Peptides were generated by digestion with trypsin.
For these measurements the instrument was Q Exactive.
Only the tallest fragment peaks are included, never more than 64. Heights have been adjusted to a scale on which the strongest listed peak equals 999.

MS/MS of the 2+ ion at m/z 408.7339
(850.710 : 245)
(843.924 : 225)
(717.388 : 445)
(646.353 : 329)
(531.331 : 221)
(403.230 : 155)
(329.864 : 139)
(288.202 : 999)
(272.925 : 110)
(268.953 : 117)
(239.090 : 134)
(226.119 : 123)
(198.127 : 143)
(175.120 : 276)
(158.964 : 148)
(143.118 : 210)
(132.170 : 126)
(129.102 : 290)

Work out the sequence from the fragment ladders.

The precursor's neutral mass is 815.453 Da, given m/z 408.7339 and charge 2+.

Beginning at water plus a proton (19.018), read the y ions from the C-terminus:
y1 175.120: +156.102 = R
y2 288.202: +113.082 = L/I
y3 403.230: +115.028 = D
y4 531.331: +128.101 = K
y5 646.353: +115.022 = D
y6 717.388: +71.035 = A
Subtracting the last y ion from MH+: 99.07 = V

The spectrum is assigned to VADKDIR, calculated mass 815.450 Da. These steps cannot tell L from I.

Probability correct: 0.99
Assignments: 175.120 = y1+, 288.202 = y2+, 403.230 = y3+, 531.331 = y4+, 646.353 = y5+, 717.388 = y6+, 143.118 = a2+